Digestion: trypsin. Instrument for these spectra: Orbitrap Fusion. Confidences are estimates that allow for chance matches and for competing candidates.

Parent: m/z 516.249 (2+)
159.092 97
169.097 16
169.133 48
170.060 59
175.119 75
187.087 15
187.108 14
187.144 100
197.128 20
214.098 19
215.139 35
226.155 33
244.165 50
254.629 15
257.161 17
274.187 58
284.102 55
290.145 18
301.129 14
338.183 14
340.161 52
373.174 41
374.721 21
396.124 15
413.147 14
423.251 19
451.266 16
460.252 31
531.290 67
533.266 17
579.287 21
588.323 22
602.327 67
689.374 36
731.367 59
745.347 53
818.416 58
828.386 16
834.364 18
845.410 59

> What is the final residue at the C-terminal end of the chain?
That is arginine (R).

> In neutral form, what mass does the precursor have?
Take the m/z, subtract 1.00728, multiply what remains by 2, and you get 1030.483 Da.

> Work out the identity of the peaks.
| m/z | ion |
|---|---|
| 175.12 | y1 +R |
| 274.19 | y2 +V |
| 460.25 | y4 +GE |
| 531.29 | y5 +A |
| 602.33 | y6 +A |
| 731.37 | y7 +E |
| 845.41 | y8 +N |
| 301.13 | b2 +WN |
| 257.16 | y2-NH3 |
| 828.39 | y8-NH3 |
| 284.10 | b2-NH3 |
| 413.15 | b3-NH3 |
| 159.09 | W immonium |

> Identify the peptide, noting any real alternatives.
1. WNEAAGEVR (secure)

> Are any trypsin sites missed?
The peptide contains none.

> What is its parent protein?
SoxAX cytochrome complex subunit A (soxA, Q5LUQ7, Ruegeria pomeroyi), residues 119 to 127.

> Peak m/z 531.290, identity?
What appears at m/z 531.290 is y5, namely the last 5 residues (AGEVR), charge 1+.

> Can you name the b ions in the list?
b2.